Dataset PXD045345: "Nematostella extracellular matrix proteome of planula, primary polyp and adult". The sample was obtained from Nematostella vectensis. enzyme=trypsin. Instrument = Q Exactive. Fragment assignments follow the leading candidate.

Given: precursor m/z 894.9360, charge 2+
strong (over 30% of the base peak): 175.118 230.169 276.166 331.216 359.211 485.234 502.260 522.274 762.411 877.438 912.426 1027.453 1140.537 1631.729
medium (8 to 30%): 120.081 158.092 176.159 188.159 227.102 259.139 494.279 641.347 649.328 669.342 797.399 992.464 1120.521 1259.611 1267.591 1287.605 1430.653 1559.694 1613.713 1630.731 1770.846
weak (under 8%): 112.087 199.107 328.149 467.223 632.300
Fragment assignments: 175.12 (y1), 276.17 (y2), 502.26 (y4), 649.33 (y5), 762.41 (y6), 877.44 (y7), 992.46 (y8), 1120.52 (y9), 1267.59 (y10), 1430.65 (y11), 359.21 (b1), 522.27 (b2), 669.34 (b3), 797.40 (b4), 912.43 (b5), 1027.45 (b6), 1140.54 (b7), 1287.61 (b8), 158.09 (y1-NH3), 259.14 (y2-NH3), 485.23 (y4-NH3), 632.30 (y5-NH3), 331.22 (a1), 494.28 (a2), 641.35 (a3), 1259.61 (a8), 199.11 (internal PE-CO), 227.10 (internal PE), 328.15 (internal PET), 112.09 (Imm-R-NH3), 120.08 (Imm-F), 230.17 (whole tag)
Call: (+229.16)-EYFQDDLFPETR
Assignment confidence: very strong
Other possibilities: none in contention
Modified residues: a TMT 6/10/11-plex tag on the N-terminus
Molecular formula: C79[13C]4H118N17[15N]O26
Calculated monoisotopic mass: 1787.8569 Da
Error: +0.3 ppm
Intensity explained: 87%
Bond coverage: 10 of 11
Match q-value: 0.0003
From protein: Coronin (NEMVEDRAFT_v1g157985, A7RFP3)
Residues: 825-836
Species: Nematostella vectensis
Observed mass: 1787.857 Da
Residues whose order the peaks leave open: P9-E10